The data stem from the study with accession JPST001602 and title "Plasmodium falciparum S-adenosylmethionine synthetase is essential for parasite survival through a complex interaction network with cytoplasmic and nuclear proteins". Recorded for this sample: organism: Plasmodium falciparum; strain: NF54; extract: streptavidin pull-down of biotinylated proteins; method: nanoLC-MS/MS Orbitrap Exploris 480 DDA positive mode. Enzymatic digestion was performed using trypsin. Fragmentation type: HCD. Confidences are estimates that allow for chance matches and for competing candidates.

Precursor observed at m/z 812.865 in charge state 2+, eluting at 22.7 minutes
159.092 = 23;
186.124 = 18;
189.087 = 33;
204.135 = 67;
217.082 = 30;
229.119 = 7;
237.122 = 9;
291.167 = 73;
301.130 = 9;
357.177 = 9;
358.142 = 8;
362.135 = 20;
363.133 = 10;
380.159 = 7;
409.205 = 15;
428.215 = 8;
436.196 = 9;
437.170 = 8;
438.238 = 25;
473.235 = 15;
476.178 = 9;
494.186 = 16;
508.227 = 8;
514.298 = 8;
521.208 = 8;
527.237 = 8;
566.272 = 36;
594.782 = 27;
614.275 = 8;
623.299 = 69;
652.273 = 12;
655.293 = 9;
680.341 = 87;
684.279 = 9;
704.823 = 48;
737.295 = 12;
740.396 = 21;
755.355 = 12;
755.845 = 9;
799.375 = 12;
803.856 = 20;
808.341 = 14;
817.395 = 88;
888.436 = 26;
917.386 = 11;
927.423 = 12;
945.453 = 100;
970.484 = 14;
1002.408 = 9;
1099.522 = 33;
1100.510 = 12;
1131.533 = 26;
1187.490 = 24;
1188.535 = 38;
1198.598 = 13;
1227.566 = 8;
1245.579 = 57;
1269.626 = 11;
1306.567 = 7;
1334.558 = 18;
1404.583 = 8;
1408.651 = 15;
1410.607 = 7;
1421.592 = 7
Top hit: DTYGGWGAHGGGAFSGK (prob. 0.99)
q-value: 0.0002
Peaks accounted for:
- Imm-W, 159.092
- y2-H2O, 186.124
- a2, 189.087
- y2, 204.135
- b2, 217.082
- y3, 291.167
- internal GGW, 301.130
- b3-H2O, 362.135
- y9^2, 409.205
- b4, 437.170
- y4, 438.238
- y11^2, 473.235
- b5-H2O, 476.178
- b5, 494.186
- b11-H2O^2, 521.208
- y12^2, 566.272
- y13^2, 594.782
- y14^2, 623.299
- y8, 680.341
- y15^2, 704.823
- b7, 737.295
- y16^2, 755.355
- y9-H2O, 799.375
- p-H2O^2, 803.856
- b8, 808.341
- y9, 817.395
- y10, 888.436
- y11, 945.453
- b10, 1002.408
- y12, 1131.533
- b13, 1187.490
- y14-H2O, 1227.566
- y14, 1245.579
- a14, 1306.567
- b14, 1334.558
- y15, 1408.651
- b15, 1421.592